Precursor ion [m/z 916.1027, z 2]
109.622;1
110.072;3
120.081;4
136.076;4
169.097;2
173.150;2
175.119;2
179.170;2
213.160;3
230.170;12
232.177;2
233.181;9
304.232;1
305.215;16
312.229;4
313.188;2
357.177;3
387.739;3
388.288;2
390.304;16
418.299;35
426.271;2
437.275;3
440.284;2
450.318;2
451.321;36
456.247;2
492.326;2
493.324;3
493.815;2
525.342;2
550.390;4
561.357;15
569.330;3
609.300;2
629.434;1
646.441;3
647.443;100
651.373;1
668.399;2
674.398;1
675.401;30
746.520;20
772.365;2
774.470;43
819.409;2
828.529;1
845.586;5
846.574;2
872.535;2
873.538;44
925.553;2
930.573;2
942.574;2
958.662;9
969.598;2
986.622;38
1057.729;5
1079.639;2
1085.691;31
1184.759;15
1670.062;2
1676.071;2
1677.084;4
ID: (tmtpro)-IE(me)NVVLVVPVK(tmtpro)
Assignment confidence: probable
PTMs: a TMTpro tag on the N-terminus, methylation on E2 and a TMTpro tag on K11; Elemental formula: C74[13C]14H153N15[15N]4O21; Theoretical neutral mass: 1830.1840 Da; Share of listed intensity explained: 79%; Bond coverage: 10 of 10; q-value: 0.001; Source protein: Xaa-Pro aminopeptidase 1 (XPNPEP1, Q9NQW7); Taxon: Homo sapiens; Order not fixed by the main ion series: none
Annotated peaks: 647.443 (y3), 873.538 (b5), 774.470 (b4), 986.622 (b6), 451.321 (y1), 418.299 (b1), 1085.691 (b7), 675.401 (b3), 305.215 (intact tag), 390.304 (a1), 561.357 (b2), 1184.759 (b8), 958.662 (y6), 845.586 (y5), 1057.729 (y7), 550.390 (y2), 312.229 (internal VVL), 213.160 (internal VL), 357.177 (internal E(me)NV), 456.247 (internal E(me)NVV), 313.188 (internal NVV), 426.271 (internal NVVL), 969.598 (b6-NH3), 629.434 (y3-H2O)

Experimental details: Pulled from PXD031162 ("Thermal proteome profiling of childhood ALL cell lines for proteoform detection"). The sample was sourced from Homo sapiens. Cells heated 3 min at 8 temperatures (41–63 °C), freeze-thaw lysis, soluble fraction digested with Lys-C/trypsin, TMTpro 16-plex labeled (two cell lines per set), HiRIEF fractionation (pI 3-10), nanoLC C18 on Q Exactive HF, DDA top5 HCD. Recorded for this sample: material: cells; health: childhood B cell precursor acute lymphoblastic leukemia; extract: soluble protein after heat treatment; fraction: 56. Cleaved with trypsin. Setup: Q Exactive HF, HCD.